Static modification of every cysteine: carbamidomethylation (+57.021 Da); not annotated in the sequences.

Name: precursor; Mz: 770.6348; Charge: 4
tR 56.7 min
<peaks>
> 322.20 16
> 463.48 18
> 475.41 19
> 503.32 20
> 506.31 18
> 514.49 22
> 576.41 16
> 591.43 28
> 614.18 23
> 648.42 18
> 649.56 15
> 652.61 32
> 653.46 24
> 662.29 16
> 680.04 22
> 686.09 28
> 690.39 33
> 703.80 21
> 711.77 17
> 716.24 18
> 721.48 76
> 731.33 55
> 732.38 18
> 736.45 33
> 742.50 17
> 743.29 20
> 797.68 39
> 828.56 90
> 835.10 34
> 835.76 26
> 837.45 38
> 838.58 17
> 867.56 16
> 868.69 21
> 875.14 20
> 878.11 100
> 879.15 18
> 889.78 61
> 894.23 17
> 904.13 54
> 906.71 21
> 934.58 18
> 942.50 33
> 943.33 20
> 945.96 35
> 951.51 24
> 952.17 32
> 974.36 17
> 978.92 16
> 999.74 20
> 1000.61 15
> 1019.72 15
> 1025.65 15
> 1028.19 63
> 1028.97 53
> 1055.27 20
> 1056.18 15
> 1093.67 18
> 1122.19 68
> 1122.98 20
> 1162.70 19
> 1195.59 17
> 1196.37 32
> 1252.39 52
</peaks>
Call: VKWYLFGMGNEVDVHAAFFHGQALTNK
Est. probability: 99%
Lower-ranked matches: none close
Modified residues: none
Formula: C144H207N37O37S
Monoisotopic mass: 3078.5174 Da
Error: -2.4 ppm
Intensity explained: 51%
Protein: Ceruloplasmin (CP, P00450)
Position in protein: 281-307
Annotated peaks: y16++ at 878.11 | y15++ at 828.56 | y13++ at 721.48 | y21++ at 1122.19 | y19++ at 1028.19 | y24+++ at 889.78 | y7+ at 731.33 | y23++ at 1252.39 | y22+++ at 797.68 | b6+ at 837.45 | y23+++ at 835.10 | y17++ at 942.50 | b5+ at 690.39 | b10+ at 1196.37 | y14+++ at 514.49 | y18++ at 999.74 | y10+ at 1162.70 | y4+ or y13-H2O+++ at 475.41 | y7+ isotope at 732.38 | y20++ at 1093.67 | b6+ isotope at 838.58 | y22++ at 1195.59 | b8+ at 1025.65

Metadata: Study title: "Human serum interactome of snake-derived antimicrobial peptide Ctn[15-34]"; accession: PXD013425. Biological source: Homo sapiens. The digestion used trypsin. Instrument: LTQ Orbitrap Velos (fragmentation by CID). Fragment masses are of low resolution, good to about 0.5 m/z.